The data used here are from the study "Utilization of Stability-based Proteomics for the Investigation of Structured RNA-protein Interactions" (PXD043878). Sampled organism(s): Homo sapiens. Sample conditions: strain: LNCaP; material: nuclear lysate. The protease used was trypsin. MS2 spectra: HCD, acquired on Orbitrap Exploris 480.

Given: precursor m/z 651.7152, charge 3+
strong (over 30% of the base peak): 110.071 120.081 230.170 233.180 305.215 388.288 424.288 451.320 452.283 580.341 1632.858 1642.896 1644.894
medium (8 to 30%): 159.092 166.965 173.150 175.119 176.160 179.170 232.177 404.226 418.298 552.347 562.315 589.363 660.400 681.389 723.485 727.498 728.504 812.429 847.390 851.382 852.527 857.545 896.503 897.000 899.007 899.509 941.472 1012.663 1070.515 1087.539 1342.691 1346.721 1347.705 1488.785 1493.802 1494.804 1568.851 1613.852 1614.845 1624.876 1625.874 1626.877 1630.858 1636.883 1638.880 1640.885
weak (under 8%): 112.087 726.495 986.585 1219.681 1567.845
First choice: (tmtpro)-FQTMEEK(tmtpro)K(tmtpro), probability 99%
Theoretical neutral mass: 1952.1223 Da | Error: +0.8 ppm | Share of listed intensity explained: 32% | Bonds covered: 7 of 7 | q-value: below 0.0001 | Observed mass: 1952.124 Da | Order not fixed by the main ion series: none
Peak assignments: 120.081 immonium F; 305.215 tag ion; 424.288 a1; 451.320 y1; 452.283 b1; 552.347 a2; 580.341 b2; 681.389 b3; 812.429 b4; 941.472 b5; 1012.663 y3; 1070.515 b6